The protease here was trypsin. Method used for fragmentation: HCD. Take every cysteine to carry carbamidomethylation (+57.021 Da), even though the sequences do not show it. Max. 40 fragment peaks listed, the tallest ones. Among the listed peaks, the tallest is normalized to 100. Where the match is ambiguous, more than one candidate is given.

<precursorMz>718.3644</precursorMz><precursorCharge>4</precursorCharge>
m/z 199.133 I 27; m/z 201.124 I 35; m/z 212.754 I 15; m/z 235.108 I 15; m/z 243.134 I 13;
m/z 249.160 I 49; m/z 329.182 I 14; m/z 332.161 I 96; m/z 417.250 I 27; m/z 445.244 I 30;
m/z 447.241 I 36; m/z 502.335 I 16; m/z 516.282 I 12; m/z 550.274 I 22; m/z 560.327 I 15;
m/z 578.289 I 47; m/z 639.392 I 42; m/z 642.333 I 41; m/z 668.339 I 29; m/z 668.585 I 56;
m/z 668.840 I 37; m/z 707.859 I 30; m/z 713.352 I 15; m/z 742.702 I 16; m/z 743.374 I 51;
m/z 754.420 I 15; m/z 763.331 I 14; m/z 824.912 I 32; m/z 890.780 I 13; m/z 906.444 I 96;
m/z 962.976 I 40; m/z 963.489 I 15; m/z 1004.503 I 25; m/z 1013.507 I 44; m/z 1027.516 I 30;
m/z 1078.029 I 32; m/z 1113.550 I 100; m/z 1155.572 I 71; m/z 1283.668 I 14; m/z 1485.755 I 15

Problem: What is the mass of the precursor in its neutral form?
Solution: First m/z − 1.00728, then × 4: 2869.428 Da.

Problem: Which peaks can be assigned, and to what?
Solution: 502.335 (y4), 639.392 (y5 +H), 754.420 (y6 +D), 1027.516 (y9 +GTD), 1155.572 (y11 +GA), 578.289 (y11^2), 1283.668 (y12 +K), 642.333 (y12^2), 707.859 (y13^2 +M), 1485.755 (y14 +A), 743.374 (y14^2), 824.912 (y15^2 +Y), 550.274 (y15^3), 906.444 (y16^2 +Y), 962.976 (y17^2 +L), 1013.507 (y18^2 +T), 1078.029 (y19^2 +E), 1113.550 (y20^2 +A), 742.702 (y20^3), 890.780 (y24^3), 668.339 (y24^4), 201.124 (b2 +SI), 1004.503 (y18-H2O^2), 235.108 (int(AY)), 332.161 (int(PAY)), 445.244 (int(IPAY)), 516.282 (int(PAYLA)), 668.585 (y24^4 iso1), 668.840 (y24^4 iso2)

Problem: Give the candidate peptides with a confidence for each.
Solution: SIPAYLAETLYYAMKGAGTDDHTLIR
ID confidence: 99%